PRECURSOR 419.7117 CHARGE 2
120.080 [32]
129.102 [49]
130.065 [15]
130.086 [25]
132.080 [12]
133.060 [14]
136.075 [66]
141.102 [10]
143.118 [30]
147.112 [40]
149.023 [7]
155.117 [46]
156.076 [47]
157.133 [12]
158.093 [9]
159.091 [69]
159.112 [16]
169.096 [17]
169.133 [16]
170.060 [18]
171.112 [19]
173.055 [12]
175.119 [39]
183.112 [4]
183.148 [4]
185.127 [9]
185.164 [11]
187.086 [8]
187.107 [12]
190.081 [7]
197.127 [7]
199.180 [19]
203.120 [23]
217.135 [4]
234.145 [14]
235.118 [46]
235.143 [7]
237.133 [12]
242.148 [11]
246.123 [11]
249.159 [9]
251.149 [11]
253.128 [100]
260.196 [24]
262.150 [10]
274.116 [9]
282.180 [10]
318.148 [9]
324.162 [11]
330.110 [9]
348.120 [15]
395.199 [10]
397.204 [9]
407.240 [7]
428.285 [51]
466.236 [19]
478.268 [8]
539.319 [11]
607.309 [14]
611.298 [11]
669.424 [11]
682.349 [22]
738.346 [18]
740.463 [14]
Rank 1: VSWAAAPH
ID confidence: 99%
Mass error: -5.3 ppm; Matched intensity: 28%; Bonds covered: 6 of 7; Cleavage: one end was not made by the enzyme; Order not fixed by the main ion series: V1-S2
Ions assigned: 253.128 = y2 | 159.091 = imm. W | 156.076 = y1 | 235.118 = y2-H2O | 466.236 = y5 | 169.096 = b2-H2O | 159.112 = a2 | 187.107 = b2 | 324.162 = y3 | 395.199 = y4

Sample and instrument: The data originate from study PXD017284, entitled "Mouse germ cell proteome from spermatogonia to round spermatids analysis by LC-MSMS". Sample species: Mus musculus. Recorded for this sample: material: male germ cells; fraction: fraction 2. Protease used: trypsin. The spectra come from Q Exactive HF, and fragmentation was by HCD.